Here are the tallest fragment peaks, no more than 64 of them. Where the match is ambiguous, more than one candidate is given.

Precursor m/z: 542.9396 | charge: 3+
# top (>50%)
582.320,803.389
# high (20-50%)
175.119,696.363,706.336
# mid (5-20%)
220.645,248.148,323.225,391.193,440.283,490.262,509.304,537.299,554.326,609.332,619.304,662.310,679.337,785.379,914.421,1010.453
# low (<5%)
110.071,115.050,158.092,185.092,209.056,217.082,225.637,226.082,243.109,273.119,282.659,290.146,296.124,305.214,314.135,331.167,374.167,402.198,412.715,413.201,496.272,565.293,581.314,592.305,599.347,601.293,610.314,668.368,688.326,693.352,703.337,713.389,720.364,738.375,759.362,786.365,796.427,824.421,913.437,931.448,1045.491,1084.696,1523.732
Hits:
  [+304.2071]-NYNQPSEVTDR [99%]
Mods: a TMTpro tag on the N-terminus; Elemental formula: C62[13C]7H108N18[15N]2O25; Share of listed intensity explained: 73%; Bond coverage: 9 of 10; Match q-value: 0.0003; Measured neutral mass: 1625.797 Da
Peak labels: y1-NH3 at 158.09; y1 at 175.12; internal-PS at 185.09; internal-SE at 217.08; internal-NQ at 243.11; y2-NH3 at 273.12; y2 at 290.15; internal-PSE-H2O at 296.12; tag ion at 305.21; internal-PSE at 314.14; y3-NH3 at 374.17; y3 at 391.19; y7++ at 402.20; internal-PSEV at 413.20; y4 at 490.26; a2 at 554.33; b2-NH3 at 565.29; b2 at 582.32; y5-H2O at 601.29; y5 at 619.30; a3 at 668.37; b3-NH3 at 679.34; y6-H2O at 688.33; b3 at 696.36; y6 at 706.34; y7-H2O at 785.38; y7-NH3 at 786.37; a4 at 796.43; y7 at 803.39; b4 at 824.42; y8-H2O at 913.44; y8-NH3 at 914.42; y8 at 931.45; y9 at 1045.49

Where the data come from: Species sampled: Rattus norvegicus. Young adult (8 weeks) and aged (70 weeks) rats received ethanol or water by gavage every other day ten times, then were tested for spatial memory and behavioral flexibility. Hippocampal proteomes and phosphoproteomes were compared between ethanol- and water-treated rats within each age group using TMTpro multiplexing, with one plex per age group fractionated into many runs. The sample: material: hippocampus; time: aged (70 weeks old at start); tmt mix: ethanol gavage and water gavage rats; fraction: 15. Proteins were digested with trypsin. Mass spectrometer: Q Exactive HF.